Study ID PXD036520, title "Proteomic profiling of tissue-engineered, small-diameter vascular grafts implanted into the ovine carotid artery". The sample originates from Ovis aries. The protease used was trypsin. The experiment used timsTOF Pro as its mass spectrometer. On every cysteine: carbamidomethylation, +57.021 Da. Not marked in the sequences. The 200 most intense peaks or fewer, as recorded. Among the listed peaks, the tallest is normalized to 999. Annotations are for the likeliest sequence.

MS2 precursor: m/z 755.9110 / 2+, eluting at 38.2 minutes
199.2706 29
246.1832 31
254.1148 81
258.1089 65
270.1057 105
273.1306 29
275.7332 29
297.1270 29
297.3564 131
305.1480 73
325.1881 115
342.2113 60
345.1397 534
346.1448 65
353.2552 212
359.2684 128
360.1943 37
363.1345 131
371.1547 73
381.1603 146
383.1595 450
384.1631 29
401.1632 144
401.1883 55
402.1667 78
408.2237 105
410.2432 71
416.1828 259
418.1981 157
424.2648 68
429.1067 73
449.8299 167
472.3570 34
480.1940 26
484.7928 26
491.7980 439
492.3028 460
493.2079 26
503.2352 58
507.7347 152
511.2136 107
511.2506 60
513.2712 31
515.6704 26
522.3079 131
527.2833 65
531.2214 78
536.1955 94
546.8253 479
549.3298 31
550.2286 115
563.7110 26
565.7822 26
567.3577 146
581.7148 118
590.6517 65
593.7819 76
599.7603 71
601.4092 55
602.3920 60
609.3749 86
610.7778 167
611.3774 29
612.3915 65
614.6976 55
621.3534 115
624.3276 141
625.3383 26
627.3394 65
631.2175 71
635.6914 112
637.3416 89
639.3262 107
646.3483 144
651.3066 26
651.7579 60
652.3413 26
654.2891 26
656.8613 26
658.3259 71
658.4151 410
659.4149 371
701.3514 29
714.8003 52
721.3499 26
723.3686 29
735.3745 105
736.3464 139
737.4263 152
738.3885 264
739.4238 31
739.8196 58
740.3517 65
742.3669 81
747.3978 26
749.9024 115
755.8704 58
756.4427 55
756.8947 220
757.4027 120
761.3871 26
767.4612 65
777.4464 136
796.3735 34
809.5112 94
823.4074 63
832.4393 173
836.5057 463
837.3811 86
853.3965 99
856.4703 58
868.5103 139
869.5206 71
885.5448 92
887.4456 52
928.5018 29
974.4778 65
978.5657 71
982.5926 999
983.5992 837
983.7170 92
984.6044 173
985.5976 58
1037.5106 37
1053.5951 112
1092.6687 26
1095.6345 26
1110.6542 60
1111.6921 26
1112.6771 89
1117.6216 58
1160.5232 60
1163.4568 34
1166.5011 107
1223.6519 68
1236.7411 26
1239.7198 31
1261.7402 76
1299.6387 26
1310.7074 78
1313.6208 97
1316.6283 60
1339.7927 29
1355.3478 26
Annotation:
* 246.1832 = y2
* 254.1148 = b3-18
* 325.1881 = internal PQV
* 345.1397 = internal SEQ
* 346.1448 = internal SEQ+i
* 359.2684 = y3
* 383.1595 = b4-18
* 384.1631 = b4-18+i
* 401.1632 = b4
* 402.1667 = b4+i
* 472.3570 = y4
* 491.7980 = y9(2+)
* 492.3028 = y9(2+)+i
* 511.2136 = b5-18
* 511.2506 = internal PQVGE
* 546.8253 = y10-18(2+)
* 658.4151 = y6
* 747.3978 = p-17(2+)
* 853.3965 = b8
* 868.5103 = y8-17
* 869.5206 = y8-17+i
* 885.5448 = y8
* 982.5926 = y9
* 983.5992 = y9+i
* 984.6044 = y9+2i
* 1110.6542 = y10
* 1239.7198 = y11
ID: (ac)-AASEQPQVGELLVK
Assignment confidence: firm, 99%
PTMs: acetylation on the N-terminus
Mass error: +2.4 ppm
Cleavages seen: 8 of 13
Taxon: Ovis aries